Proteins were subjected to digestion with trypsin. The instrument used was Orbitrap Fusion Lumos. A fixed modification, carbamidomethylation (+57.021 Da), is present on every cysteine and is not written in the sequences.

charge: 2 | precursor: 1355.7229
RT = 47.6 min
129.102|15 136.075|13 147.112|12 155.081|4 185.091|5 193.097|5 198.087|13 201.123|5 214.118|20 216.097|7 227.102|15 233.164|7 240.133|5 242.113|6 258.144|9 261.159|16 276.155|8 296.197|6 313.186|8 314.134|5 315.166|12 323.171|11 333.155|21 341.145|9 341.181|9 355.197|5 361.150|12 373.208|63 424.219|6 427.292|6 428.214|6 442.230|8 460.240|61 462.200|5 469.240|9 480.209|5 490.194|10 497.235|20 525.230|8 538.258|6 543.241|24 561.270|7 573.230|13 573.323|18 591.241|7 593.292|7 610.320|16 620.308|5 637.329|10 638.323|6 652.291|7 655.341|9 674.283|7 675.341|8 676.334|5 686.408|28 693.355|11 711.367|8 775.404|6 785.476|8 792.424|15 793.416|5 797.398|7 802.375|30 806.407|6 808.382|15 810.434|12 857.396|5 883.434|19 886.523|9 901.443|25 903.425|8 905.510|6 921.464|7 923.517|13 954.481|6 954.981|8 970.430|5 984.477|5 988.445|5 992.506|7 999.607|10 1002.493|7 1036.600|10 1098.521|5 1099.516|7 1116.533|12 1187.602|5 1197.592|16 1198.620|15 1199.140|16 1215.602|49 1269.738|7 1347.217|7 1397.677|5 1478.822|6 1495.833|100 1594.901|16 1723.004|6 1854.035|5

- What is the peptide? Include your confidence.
  1. VNTPGSVSDMKVPENGVLTVLISPEK	99%

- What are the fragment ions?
  y1-H2O+ 129.102; y1+ 147.112; int PG 155.081; int SP 185.091; int NT-H2O 198.087; int TV 201.123; b2+ 214.118; int NT 216.097; int PE 227.102; int PGS 242.113; y2-H2O+ 258.144; y2+ 276.155; int SPE 314.134; b3+ 315.166; int PEN 341.145; int PGSV 341.181; y3-H2O+ 355.197; y3+ 373.208; int LTVL 427.292; int PGSVS 428.214; y4-H2O+ 442.230; y4+ 460.240; int SDMK 462.200; b5+ 469.240; int PENGV 497.235; b6-H2O+ 538.258; int PGSVSD 543.241; y5+ 573.323; int PENGVL 610.320; b7-H2O+ 637.329; b7+ 655.341; y6+ 686.408; y7+ 785.476; b9+ 857.396; y8+ 886.523; b19-H2O++ 954.481; b19-H2O++ isotope 954.981; b10-H2O+ 970.430; b10+ 988.445; y9+ 999.607; b11-H2O+ 1098.521; b11-NH3+ 1099.516; b11+ 1116.533; a12+ 1187.602; b12-H2O+ 1197.592; b12+ 1215.602; y12+ 1269.738; p-NH3++ 1347.217; y14+ 1495.833; y15+ 1594.901; y16+ 1723.004; y17+ 1854.035
Likely also present: LFIAPGNAGTTDCGENVAIGVNDFEK, 2+, precursor 1355.14. Ions: b2+ 261.159; y5+ 652.291; y7+ 808.382; y8+ 921.464; y9+ 992.506